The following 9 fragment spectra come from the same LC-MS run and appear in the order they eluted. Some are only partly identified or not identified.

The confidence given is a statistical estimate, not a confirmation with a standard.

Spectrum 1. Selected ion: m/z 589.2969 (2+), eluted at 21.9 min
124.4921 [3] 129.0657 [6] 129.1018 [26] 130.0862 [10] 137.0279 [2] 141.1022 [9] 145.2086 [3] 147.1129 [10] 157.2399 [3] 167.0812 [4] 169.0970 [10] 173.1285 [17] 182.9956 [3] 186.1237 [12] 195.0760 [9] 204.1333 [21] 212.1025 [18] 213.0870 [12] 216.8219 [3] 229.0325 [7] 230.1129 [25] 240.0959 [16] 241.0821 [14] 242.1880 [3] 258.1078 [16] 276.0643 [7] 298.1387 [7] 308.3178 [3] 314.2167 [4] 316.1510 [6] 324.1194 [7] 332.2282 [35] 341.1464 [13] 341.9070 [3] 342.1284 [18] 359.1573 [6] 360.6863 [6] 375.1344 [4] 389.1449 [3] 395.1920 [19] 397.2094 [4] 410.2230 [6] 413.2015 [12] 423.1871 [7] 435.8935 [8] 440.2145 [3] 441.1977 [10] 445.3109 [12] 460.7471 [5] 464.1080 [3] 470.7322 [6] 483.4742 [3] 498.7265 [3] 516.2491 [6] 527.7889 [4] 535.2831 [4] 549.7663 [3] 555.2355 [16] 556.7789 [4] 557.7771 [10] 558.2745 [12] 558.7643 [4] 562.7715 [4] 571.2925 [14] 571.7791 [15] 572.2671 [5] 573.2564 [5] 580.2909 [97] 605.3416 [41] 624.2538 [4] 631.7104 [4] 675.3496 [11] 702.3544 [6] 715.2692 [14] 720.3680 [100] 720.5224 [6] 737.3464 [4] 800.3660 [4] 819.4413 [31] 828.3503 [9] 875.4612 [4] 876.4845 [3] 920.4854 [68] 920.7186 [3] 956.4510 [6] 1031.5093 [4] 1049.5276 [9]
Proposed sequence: QETVDC[Carbamidomethyl]LK[Carbamidomethyl]K, probable
Monoisotopic mass: 1176.5809 Da
Bond coverage: 8 of 8
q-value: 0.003
Neutral mass: 1176.579 Da
Identified fragments: y_1-H2O = 129.1018; y_1-NH3 = 130.0862; y_1 = 147.1129; a_2 = 230.1129; b_2-H2O = 240.0959; b_2-NH3 = 241.0821; b_2 = 258.1078; internal DC[Carbamidomethyl] = 276.0643; internal TVD-H2O = 298.1387; y_2-H2O = 314.2167; internal TVD = 316.1510; y_2 = 332.2282; b_3-H2O = 341.1464; b_3-NH3 = 342.1284; b_3 = 359.1573; y_5++ = 360.6863; internal VDC[Carbamidomethyl] = 375.1344; y_6++ = 410.2230; b_4-H2O = 440.2145; b_4-NH3 = 441.1977; y_3 = 445.3109; y_7++ = 460.7471; b_8++ = 516.2491; b_5-H2O = 555.2355; b_5 = 573.2564; precursor-H2O++ = 580.2909; y_4 = 605.3416; y_5-H2O = 702.3544; b_6-H2O = 715.2692; y_5 = 720.3680; y_6 = 819.4413; b_7-H2O = 828.3503; y_7 = 920.4854; y_8-H2O = 1031.5093; y_8 = 1049.5276

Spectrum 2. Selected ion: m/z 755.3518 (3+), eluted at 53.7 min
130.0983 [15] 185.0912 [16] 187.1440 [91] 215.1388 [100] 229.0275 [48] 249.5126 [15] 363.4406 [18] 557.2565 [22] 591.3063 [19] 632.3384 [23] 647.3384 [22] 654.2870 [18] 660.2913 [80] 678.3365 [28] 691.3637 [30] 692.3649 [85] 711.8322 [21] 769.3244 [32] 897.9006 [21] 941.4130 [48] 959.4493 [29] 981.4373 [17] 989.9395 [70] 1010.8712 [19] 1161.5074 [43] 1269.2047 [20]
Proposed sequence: TLAPSGTVDNFSDSGHSEISSR, probable
Monoisotopic mass: 2263.0353 Da
Bond coverage: 9 of 21
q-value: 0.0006
Neutral mass: 2263.034 Da
Identified fragments: internal PS = 185.0912; a_2 = 187.1440; b_2 = 215.1388; internal PSGTVD = 557.2565; y_5 = 591.3063; y_19+++ = 660.2913; y_6 = 678.3365; y_14++ = 769.3244; y_17++ = 897.9006; y_18++ = 941.4130; y_9 = 959.4493; y_19-NH3++ = 981.4373; y_19++ = 989.9395; y_11 = 1161.5074

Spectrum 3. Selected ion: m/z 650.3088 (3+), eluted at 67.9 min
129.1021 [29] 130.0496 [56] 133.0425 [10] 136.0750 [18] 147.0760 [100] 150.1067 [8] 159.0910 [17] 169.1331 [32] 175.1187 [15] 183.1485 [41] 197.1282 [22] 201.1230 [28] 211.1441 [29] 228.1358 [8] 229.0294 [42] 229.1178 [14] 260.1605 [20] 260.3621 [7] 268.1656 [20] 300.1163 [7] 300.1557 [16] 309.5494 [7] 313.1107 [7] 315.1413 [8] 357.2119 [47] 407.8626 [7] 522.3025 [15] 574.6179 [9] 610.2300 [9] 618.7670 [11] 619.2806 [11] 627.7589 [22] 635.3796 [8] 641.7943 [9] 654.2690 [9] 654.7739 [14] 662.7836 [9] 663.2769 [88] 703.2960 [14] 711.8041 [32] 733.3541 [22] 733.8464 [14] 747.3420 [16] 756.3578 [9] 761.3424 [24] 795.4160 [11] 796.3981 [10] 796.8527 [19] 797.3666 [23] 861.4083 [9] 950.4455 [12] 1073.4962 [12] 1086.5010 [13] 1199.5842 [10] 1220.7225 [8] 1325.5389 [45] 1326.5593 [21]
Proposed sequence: WQN[Deamidated]VHFHC[Carbamidomethyl]SGAPVAPLQ, probable
Monoisotopic mass: 1947.9050 Da
Bond coverage: 8 of 16
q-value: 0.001
Neutral mass: 1947.905 Da
Identified fragments: y_1-NH3 = 130.0496; immonium C(cam) = 133.0425; y_1 = 147.0760; immonium W = 159.0910; internal PV-CO = 169.1331; internal PL-CO = 183.1485; internal PV = 197.1282; internal PL = 211.1441; y_2 = 260.1605; internal APV = 268.1656; b_2 = 315.1413; y_3 = 357.2119; b_10++ = 627.7589; b_11-H2O++ = 654.2690; b_11-NH3++ = 654.7739; b_11++ = 663.2769; b_12-NH3++ = 703.2960; b_12++ = 711.8041; b_13++ = 761.3424; b_14++ = 796.8527; b_11 = 1325.5389

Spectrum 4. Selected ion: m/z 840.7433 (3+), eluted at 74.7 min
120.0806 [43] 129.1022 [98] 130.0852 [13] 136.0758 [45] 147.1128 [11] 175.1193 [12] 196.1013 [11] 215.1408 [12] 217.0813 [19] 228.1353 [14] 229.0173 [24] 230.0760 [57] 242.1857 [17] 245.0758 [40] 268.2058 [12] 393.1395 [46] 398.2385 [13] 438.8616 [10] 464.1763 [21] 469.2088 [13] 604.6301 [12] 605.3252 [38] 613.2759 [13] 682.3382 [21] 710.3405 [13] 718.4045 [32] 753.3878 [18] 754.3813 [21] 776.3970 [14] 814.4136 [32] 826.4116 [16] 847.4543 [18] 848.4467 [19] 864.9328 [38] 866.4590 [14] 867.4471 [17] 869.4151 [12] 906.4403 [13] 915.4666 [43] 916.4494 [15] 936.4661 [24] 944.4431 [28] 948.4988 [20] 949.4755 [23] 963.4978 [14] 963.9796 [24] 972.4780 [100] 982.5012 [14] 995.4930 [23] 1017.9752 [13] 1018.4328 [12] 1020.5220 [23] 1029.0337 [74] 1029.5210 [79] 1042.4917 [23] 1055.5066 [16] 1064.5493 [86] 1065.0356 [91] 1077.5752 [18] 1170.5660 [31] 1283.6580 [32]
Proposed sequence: NN[Deamidated]YALNTTATYAEPYRPIQYR, possible or N[Deamidated]NYALNTTATYAEPYRPIQYR, possible
Neutral mass: 2519.208 Da
Identified fragments for the first candidate: immonium Y = 136.0758; y_1 = 175.1193; b_2 = 230.0760; b_3 = 393.1395; b_4 = 464.1763; y_13++ = 814.4136; y_14++ = 864.9328; y_15-H2O++ = 906.4403; y_15++ = 915.4666; y_16-H2O++ = 963.4978; y_16-NH3++ = 963.9796; y_16++ = 972.4780; y_17-NH3++ = 1020.5220; y_17++ = 1029.0337; y_18++ = 1064.5493

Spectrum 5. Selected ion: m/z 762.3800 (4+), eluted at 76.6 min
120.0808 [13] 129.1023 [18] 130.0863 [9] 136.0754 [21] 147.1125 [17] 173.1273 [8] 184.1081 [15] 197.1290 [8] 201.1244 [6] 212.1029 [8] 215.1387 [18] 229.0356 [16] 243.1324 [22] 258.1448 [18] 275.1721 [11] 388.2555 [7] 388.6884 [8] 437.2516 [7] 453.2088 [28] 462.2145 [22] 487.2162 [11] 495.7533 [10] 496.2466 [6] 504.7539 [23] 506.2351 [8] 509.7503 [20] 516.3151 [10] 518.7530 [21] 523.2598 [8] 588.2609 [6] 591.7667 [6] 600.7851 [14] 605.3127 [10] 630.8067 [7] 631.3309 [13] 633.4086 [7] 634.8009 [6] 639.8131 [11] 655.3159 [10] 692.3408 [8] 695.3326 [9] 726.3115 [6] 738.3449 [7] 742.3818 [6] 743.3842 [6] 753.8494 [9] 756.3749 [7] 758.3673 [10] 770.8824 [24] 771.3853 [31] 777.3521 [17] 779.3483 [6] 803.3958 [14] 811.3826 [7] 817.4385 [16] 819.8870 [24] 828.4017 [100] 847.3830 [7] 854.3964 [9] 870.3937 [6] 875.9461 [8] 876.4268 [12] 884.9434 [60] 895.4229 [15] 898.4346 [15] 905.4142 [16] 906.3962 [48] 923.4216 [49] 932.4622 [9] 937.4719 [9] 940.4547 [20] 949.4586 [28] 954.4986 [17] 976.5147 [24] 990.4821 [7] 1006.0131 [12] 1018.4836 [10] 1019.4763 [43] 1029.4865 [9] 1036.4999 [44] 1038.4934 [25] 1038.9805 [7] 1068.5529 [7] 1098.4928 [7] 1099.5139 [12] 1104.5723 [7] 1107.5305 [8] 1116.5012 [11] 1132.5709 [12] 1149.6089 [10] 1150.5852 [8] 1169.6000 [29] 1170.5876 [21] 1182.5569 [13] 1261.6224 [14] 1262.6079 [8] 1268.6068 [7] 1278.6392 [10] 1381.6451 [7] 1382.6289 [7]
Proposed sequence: QGSLHVGDEILEIN[Deamidated]GTNVTNHSVDQLQK, likely or QGSLHVGDEILEINGTN[Deamidated]VTNHSVDQLQK, unlikely
Neutral mass: 3045.491 Da
Identified fragments for the first candidate: y_1-H2O = 129.1023; y_1-NH3 = 130.0863; y_1 = 147.1125; internal SL-CO = 173.1273; internal SL = 201.1244; internal EI-CO = 215.1387; internal EI = 243.1324; y_2-NH3 = 258.1448; y_2 = 275.1721; y_3 = 388.2555; b_8-H2O++ = 388.6884; internal SLHV = 437.2516; b_9-H2O++ = 453.2088; b_9++ = 462.2145; b_5-NH3 = 506.2351; b_10-H2O++ = 509.7503; y_4 = 516.3151; b_10++ = 518.7530; b_5 = 523.2598; b_6-NH3 = 605.3127; b_12-H2O++ = 630.8067; y_5 = 631.3309; b_12++ = 639.8131; y_13++ = 742.3818; y_14++ = 770.8824; y_14++ iso1 = 771.3853; b_8-NH3 = 777.3521; y_7 = 817.4385; y_15-NH3++ = 819.8870; y_15++ = 828.4017; y_16-H2O++ = 875.9461; y_16-NH3++ = 876.4268; y_16++ = 884.9434; a_9 = 895.4229; b_9-H2O = 905.4142; b_9-NH3 = 906.3962; b_9 = 923.4216; y_8-NH3 = 937.4719; y_17-H2O++ = 940.4547; y_17++ = 949.4586; y_8 = 954.4986; y_18++ = 1006.0131; b_10-H2O = 1018.4836; b_10-NH3 = 1019.4763; b_10 = 1036.4999; b_20-NH3++ = 1038.4934; y_9 = 1068.5529; b_11-NH3 = 1132.5709; b_11 = 1149.6089; y_10 = 1169.6000; b_12-NH3 = 1261.6224; y_23++ = 1262.6079; b_12 = 1278.6392

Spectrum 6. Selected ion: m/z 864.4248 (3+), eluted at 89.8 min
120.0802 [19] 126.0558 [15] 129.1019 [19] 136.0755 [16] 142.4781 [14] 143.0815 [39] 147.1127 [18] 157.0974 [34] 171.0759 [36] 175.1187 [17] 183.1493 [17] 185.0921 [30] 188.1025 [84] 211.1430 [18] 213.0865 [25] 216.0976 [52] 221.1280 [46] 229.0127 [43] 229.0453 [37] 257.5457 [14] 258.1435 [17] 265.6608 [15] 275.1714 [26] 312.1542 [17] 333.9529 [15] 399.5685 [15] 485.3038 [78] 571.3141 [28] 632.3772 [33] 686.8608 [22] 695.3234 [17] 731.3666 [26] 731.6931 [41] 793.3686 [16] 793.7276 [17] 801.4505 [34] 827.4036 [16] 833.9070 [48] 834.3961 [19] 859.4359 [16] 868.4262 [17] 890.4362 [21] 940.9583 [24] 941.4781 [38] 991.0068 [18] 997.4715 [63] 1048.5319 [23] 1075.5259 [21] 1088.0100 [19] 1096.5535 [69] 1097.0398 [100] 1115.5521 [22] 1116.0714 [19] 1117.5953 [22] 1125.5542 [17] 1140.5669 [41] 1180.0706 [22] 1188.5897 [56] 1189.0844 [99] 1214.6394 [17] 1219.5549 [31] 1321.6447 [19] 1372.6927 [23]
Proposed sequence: not identified
Neutral mass: 2590.253 Da

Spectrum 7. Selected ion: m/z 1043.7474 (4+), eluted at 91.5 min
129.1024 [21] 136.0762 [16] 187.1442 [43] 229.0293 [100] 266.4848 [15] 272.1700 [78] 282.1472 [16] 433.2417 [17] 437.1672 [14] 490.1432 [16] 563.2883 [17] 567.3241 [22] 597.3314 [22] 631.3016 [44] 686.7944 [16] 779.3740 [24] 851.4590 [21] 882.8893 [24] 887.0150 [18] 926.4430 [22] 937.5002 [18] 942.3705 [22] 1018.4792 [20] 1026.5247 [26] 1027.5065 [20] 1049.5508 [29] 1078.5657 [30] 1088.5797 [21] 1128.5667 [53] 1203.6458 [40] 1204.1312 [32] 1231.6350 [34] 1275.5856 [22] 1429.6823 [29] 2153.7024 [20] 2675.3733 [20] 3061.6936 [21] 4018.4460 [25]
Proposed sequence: M[Oxidation]TTFQDSELSDELQAAMTGPAEVGPTTEKPSSHLPPTPR as its M+2 isotope, unlikely or MTTFQDSELSDELQAAM[Oxidation]TGPAEVGPTTEKPSSHLPPTPR as its M+2 isotope, unlikely
Neutral mass: 4170.960 Da (M+2 peak)
Identified fragments for the first candidate: y_2 = 272.1700; y_5 = 567.3241; y_16++ = 851.4590; y_20++ = 1049.5508; y_10 = 1088.5797; y_22++ = 1128.5667

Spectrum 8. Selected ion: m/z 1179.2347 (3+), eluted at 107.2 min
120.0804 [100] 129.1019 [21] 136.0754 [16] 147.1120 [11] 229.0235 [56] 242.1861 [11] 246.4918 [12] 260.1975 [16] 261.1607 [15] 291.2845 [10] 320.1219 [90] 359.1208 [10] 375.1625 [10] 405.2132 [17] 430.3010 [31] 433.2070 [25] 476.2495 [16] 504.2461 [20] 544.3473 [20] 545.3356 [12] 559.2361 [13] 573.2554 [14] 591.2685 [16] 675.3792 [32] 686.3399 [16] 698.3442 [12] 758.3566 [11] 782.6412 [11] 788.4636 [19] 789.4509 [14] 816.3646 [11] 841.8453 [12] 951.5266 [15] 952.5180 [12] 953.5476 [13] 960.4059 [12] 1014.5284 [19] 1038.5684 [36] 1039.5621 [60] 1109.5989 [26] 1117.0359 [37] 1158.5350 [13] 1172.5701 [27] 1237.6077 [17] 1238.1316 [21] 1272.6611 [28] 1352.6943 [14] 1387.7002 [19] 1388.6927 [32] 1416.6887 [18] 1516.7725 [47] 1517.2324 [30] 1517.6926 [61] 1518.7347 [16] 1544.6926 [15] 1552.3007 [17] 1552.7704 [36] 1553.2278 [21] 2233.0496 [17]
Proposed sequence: GDFLASLENDIKPAFGTN[Deamidated]QEDYASYIMNGIIK, likely or GDFLASLENDIKPAFGTNQ[Deamidated]EDYASYIMNGIIK, unlikely
Neutral mass: 3534.682 Da
Identified fragments for the first candidate: immonium F = 120.0804; y_1-H2O = 129.1019; immonium Y = 136.0754; y_1 = 147.1120; y_2-H2O = 242.1861; y_2 = 260.1975; internal FL = 261.1607; b_3 = 320.1219; internal END = 359.1208; a_4 = 405.2132; y_4 = 430.3010; b_4 = 433.2070; a_5 = 476.2495; b_5 = 504.2461; y_5 = 544.3473; b_6-H2O = 573.2554; b_6 = 591.2685; y_6 = 675.3792; b_7-H2O = 686.3399; y_7 = 788.4636; y_8 = 951.5266; y_9 = 1038.5684; y_10 = 1109.5989; y_20++ = 1117.0359; b_11-NH3 = 1158.5350; y_21-NH3++ = 1172.5701; y_22++ = 1237.6077; y_11 = 1272.6611; y_12 = 1387.7002; y_12 iso1 = 1388.6927; y_25++ = 1416.6887; b_28-H2O++ = 1544.6926; y_20 = 2233.0496

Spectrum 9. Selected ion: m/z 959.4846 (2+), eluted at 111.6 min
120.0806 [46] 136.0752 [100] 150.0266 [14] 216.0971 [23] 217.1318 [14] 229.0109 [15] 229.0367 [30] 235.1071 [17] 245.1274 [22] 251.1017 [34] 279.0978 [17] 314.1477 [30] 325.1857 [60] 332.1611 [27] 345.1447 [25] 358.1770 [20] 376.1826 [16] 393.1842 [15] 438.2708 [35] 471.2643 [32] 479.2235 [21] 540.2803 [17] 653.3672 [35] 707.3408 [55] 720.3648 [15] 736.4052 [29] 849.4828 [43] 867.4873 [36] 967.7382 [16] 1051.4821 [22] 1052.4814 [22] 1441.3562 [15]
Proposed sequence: TNPLNITLPFSFIDYY, probable
Monoisotopic mass: 1916.9560 Da
Bond coverage: 5 of 15
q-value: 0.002
Neutral mass: 1916.955 Da
Identified fragments: immonium F = 120.0806; immonium Y = 136.0752; b_2 = 216.0971; internal FS = 235.1071; internal PF = 245.1274; internal DY-CO = 251.1017; internal DY = 279.0978; internal NPL = 325.1857; internal PFS = 332.1611; y_2 = 345.1447; internal PLNI = 438.2708; b_5 = 540.2803; b_6 = 653.3672; internal PFSFID = 707.3408; b_7-H2O = 736.4052; b_8-H2O = 849.4828; b_8 = 867.4873; y_8 = 1051.4821; y_8 iso1 = 1052.4814

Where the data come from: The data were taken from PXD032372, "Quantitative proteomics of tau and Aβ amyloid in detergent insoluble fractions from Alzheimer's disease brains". The sample was taken from Homo sapiens. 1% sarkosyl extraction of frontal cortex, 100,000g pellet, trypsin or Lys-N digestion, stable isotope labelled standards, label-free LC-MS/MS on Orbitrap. Experimental condition: material: frontal cortex; clinical group: Alzheimer's disease. Digestion of the proteins employed trypsin. The mass spectrometer used was Orbitrap Eclipse, with HCD as the fragmentation method.